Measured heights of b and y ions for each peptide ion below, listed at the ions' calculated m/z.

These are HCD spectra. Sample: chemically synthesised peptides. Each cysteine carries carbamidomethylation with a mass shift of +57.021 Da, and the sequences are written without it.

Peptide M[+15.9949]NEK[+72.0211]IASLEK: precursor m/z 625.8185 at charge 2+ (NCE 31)
147.113 98 y1
262.086 51 b2
276.155 52 y2
388.186 1 b6^2
389.239 9 y3
391.128 42 b3
476.271 32 y4
495.279 13 y8^2
547.309 100 y5
591.244 13 b4
660.393 87 y6
704.328 2 b5
775.365 9 b6
860.509 30 y7
989.551 26 y8
1103.594 20 y9
1104.524 4 b9

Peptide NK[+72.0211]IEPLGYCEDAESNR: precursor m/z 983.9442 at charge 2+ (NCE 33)
175.119 8 y1
315.166 100 b2
376.194 9 y3
428.250 32 b3
557.293 5 b4
576.274 25 y5
691.301 6 y6
820.343 5 y7
1200.459 6 y10

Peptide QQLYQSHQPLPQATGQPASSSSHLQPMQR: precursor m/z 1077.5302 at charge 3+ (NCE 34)
175.119 64 y1
303.178 30 y2
531.271 70 y4
659.329 30 y5
772.413 22 y6
909.472 25 y7
1013.480 30 b8
1223.617 26 b10
1425.690 100 y13

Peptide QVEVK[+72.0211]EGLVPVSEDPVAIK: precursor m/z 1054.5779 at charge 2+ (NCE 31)
147.113 3 y1
228.134 4 b2
260.197 1 y2
331.234 1 y3
357.177 10 b3
430.302 1 y4
456.245 4 b4
527.355 20 y5
577.327 1 y11^2
642.382 3 y6
656.361 3 b5
662.380 1 y13^2
669.369 1 b12^2
771.425 2 y7
842.425 2 b7
858.457 4 y8
955.509 5 b8
957.525 1 y9
981.525 2 b18^2
1054.578 100 y10
1153.646 6 y11
1266.730 1 y12
1323.752 7 y13
1452.794 5 y14
1581.801 1 b14
1652.911 1 y15
1751.979 1 y16
1881.021 1 y17

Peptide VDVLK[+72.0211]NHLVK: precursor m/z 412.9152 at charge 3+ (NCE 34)
147.113 94 y1
215.103 100 b2
246.181 31 y2
314.171 6 b3
359.265 19 y3
405.745 21 y6^2
462.287 41 y7^2
496.324 35 y4
610.367 55 y5
810.483 100 y6
923.567 63 y7

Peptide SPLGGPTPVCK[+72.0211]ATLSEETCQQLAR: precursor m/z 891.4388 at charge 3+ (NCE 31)
175.119 100 y1
185.092 18 b2
246.156 64 y2
298.176 31 b3
355.198 27 b4
359.240 17 y3
412.219 16 b5
487.299 22 y4
610.320 26 b7
615.357 2 y5
726.382 6 b14^2
753.865 18 y13^2
806.441 24 b9
834.419 4 b16^2
898.940 2 b17^2
966.471 59 b10
983.472 9 y16^2
1005.478 9 y8
1082.522 9 y18^2
1093.509 18 b20^2
1706.838 5 y14

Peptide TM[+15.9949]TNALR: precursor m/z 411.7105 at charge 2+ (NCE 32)
175.119 17 y1
237.145 1 y4^2
249.090 21 b2
287.669 1 y5^2
288.203 6 y2
350.138 2 b3
359.240 9 y3
361.187 5 y6^2
464.181 1 b4
473.283 23 y4
535.218 1 b5
574.331 100 y5
648.302 1 b6
721.366 8 y6